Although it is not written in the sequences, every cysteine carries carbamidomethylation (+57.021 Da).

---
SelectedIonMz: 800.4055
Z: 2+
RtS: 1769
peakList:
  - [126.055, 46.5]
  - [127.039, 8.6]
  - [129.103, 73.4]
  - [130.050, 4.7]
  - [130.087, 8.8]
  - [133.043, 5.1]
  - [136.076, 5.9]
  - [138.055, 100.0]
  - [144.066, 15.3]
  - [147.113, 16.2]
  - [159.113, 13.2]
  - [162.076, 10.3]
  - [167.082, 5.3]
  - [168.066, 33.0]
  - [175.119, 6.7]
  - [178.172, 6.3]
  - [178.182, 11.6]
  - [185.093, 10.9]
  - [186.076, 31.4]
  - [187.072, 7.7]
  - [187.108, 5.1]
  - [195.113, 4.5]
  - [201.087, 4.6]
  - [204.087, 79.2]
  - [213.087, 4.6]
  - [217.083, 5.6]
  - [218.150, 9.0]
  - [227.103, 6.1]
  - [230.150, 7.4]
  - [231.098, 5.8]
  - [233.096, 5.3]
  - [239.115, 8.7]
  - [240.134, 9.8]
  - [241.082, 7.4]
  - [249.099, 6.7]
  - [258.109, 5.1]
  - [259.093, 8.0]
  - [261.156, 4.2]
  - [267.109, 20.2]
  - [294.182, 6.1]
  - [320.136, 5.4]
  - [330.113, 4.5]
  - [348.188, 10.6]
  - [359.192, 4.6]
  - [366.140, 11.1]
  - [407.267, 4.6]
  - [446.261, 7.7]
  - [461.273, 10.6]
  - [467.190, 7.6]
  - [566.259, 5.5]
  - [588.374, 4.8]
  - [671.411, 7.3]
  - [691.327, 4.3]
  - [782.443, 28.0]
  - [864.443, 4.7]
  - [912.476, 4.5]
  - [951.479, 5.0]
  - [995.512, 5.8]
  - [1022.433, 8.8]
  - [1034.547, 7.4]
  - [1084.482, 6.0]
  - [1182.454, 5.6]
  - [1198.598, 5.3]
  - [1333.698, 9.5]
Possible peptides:
1. HQ[Deamidated]AEVSGTQTTAQLK, 75%
Marked peaks: 129.103 (y1-H2O) | 130.087 (y1-NH3) | 147.113 (y1) | 239.115 (a2) | 249.099 (b2-H2O) | 267.109 (b2) | 320.136 (b3-H2O) | 467.190 (b4) | 566.259 (b5) | 1034.547 (y10) | 1333.698 (y13)

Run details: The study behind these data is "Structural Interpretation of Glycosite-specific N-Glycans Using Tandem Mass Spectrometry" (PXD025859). Conditions of this sample: organism: Mus musculus; material: brain; treatment: sialidase. The digest was prepared with trypsin. Note that the data were acquired on Orbitrap Fusion Lumos with HCD fragmentation.